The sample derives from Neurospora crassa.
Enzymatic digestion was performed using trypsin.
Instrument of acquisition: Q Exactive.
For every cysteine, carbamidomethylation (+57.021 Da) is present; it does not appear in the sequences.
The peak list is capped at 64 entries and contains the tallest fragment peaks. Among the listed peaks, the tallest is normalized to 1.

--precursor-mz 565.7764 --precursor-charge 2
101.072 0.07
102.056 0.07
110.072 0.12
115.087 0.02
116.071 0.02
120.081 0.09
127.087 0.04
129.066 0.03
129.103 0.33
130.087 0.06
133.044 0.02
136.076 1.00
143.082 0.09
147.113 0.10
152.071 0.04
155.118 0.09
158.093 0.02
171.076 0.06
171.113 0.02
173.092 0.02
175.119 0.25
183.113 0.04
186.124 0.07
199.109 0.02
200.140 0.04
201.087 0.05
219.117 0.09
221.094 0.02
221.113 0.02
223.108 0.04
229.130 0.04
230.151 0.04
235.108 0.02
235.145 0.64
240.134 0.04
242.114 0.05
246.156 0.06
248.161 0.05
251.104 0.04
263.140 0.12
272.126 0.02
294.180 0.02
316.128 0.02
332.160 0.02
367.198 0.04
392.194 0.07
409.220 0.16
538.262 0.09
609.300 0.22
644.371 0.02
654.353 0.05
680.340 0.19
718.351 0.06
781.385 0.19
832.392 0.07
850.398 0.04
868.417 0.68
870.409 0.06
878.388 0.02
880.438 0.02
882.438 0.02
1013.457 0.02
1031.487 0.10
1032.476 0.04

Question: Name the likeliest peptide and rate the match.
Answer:
1. VYSTAAEYAR - confident

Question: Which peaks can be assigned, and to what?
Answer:
* 175.119 = y1
* 246.156 = y2
* 409.220 = y3
* 538.262 = y4
* 609.300 = y5
* 680.340 = y6
* 781.385 = y7
* 868.417 = y8
* 1031.487 = y9
* 263.140 = b2
* 158.093 = y1-17
* 229.130 = y2-17
* 392.194 = y3-17
* 332.160 = b3-18
* 235.145 = a2
* 115.087 = internal AA-28
* 143.082 = internal AA
* 173.092 = internal TA
* 201.087 = internal AE
* 223.108 = internal YS-28
* 235.108 = internal YA
* 251.104 = internal YS
* 272.126 = internal AAE
* 102.056 = imm E
* 136.076 = imm Y